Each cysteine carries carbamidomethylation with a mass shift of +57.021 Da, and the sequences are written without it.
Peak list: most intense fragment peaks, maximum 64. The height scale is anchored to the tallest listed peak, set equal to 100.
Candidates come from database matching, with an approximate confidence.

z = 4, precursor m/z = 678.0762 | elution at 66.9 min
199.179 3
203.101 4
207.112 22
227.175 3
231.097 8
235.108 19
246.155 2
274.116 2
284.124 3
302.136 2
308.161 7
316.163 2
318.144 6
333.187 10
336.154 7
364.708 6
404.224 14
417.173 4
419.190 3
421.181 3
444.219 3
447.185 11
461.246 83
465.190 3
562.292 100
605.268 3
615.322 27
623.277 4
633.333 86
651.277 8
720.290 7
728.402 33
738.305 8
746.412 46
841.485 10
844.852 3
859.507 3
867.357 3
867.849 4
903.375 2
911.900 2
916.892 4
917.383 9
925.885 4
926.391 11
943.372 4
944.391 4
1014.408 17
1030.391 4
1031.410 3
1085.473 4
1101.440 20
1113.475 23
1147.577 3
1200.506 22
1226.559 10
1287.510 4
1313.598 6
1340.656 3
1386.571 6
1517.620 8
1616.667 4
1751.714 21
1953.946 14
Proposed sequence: YATEWSPEEYHTADAVILATGASAR [confident]
Modifications: none | Molecular formula: C120H177N31O41 | Theoretical neutral mass: 2708.2718 Da | Error: +1.4 ppm | Explained intensity: 76% | Bond coverage: 13 of 24 | Protein's organism: Sordaria macrospora | Precursor neutral mass: 2708.276 Da
Peaks accounted for:
199.179  int. IL-28
203.101  int. TE-28
207.112  a2
227.175  int. IL
231.097  int. TE
235.108  b2
246.155  y2
274.116  int. WS
284.124  int. ATE-18
302.136  int. ATE
308.161  a3
316.163  y3-17
318.144  b3-18
333.187  y3
336.154  b3
364.708  y8-18(2+)
404.224  y4
417.173  int. TEW
444.219  y5-17
447.185  b4-18
461.246  y5
562.292  y6
615.322  y7-18
623.277  a5
633.333  y7
651.277  b5
720.290  b6-18
728.402  y8-18
738.305  b6
746.412  y8
841.485  y9-18
859.507  y9
867.357  b15-18(2+)
916.892  b16-18(2+)
925.885  b16(2+)
1751.714  b15
1953.946  y19-18

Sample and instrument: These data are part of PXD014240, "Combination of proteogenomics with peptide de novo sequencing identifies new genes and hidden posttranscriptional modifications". The sample comes from Sordaria macrospora. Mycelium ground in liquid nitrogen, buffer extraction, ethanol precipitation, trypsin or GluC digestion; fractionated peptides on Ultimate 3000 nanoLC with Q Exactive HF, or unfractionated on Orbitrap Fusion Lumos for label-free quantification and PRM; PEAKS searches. The proteins underwent trypsin digestion.